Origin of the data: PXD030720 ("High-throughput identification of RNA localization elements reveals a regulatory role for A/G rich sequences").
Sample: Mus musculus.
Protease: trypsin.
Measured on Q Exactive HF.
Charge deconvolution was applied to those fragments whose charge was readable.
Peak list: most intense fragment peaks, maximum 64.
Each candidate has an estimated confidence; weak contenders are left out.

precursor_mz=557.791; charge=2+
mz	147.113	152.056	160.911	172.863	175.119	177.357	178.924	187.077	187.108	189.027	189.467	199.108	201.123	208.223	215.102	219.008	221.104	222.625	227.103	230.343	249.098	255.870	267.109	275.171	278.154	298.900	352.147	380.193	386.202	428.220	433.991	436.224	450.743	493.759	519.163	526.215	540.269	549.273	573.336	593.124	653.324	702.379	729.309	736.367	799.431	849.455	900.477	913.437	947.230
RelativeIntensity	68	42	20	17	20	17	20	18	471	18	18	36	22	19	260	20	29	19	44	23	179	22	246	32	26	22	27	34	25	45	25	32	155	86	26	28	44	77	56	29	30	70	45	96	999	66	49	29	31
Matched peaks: 147.113: y1; 187.108: a2; 199.108: TP internal; 201.123: VT internal; 215.102: b2; 227.103: PE internal; 275.171: y2; 386.202: y3-NH3; 450.743: y8++; 549.273: parent-NH3++; 573.336: y5; 653.324: PEAVQQ internal; 702.379: y6; 799.431: y7; 900.477: y8
Proposed sequence: DVTPEAVQQK
Posterior probability: 99%
Mods: none
Molecular formula: C47H79N13O18
Monoisotopic mass: 1113.5666 Da
Share of listed intensity explained: 62%
Cleavages seen: 6 of 9
Species: Mus musculus
Residues the ladder does not order: D1-V2, A6-Q8